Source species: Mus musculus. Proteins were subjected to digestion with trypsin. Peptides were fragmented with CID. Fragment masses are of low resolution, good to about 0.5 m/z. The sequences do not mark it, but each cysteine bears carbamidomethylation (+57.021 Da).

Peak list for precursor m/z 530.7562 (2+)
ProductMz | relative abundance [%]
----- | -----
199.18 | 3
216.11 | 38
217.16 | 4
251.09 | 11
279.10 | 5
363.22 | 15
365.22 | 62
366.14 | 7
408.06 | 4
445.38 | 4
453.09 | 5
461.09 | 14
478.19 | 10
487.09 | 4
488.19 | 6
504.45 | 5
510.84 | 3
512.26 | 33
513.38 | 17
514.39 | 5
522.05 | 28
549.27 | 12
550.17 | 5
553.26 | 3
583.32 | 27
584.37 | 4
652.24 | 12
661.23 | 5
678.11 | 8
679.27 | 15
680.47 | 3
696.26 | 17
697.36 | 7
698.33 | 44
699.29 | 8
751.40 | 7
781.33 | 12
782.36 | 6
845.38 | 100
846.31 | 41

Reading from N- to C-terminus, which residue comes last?
Lysine, i.e. K.

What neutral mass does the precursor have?
Multiplying (m/z − 1.00728) by 2 gives a neutral mass of 1059.498 Da.

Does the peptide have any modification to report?
Yes. Present: a heavy SILAC label on K9.

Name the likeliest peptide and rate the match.
TNFDAFPDK(+6) (0.99)

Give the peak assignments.
199.18 b2-NH3, 216.11 b2, 251.09 y2-NH3, 363.22 b3, 365.22 y3, 366.14 y3+i, 461.09 b4-NH3, 478.19 b4, 512.26 y4, 522.05 precursor-H2O²⁺, 549.27 b5, 550.17 b5+i, 583.32 y5, 584.37 y5+i, 679.27 b6-NH3, 696.26 b6, 697.36 b6+i, 698.33 y6, 699.29 y6+i, 845.38 y7, 846.31 y7+i